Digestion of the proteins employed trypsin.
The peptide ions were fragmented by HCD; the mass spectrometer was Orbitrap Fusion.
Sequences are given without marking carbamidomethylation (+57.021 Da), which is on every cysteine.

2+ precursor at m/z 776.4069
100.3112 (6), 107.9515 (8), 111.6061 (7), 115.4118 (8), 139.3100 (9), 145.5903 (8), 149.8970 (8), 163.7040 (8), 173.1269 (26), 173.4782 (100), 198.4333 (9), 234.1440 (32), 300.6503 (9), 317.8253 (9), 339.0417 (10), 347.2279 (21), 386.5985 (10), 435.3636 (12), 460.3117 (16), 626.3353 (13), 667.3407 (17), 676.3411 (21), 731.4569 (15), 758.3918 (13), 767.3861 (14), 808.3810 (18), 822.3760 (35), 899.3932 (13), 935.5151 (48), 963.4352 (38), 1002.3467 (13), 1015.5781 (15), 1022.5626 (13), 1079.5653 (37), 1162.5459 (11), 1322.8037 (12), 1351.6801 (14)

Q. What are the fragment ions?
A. 173.1269: a2 | 234.1440: y2 | 347.2279: y3 | 460.3117: y4 | 667.3407: y15-H2O^2 | 676.3411: y15^2 | 731.4569: y7 | 767.3861: prec-H2O^2 | 935.5151: y9 | 1015.5781: y11-CH4SO | 1022.5626: y10 | 1079.5653: y11 | 1351.6801: y15

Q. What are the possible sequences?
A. SLGGGTGSGM(+15.99)GTLLLSK (confident)

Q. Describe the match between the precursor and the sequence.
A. The mass error is +1.2 ppm, as the calculated m/z is 776.4060.

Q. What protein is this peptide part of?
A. Tubulin beta chain (nda3, B6K5M7), residues 138 to 154.

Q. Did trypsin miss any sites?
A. No site was missed.

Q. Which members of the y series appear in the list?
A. y2, y3, y4, y7, y9, y10, y11 and y15.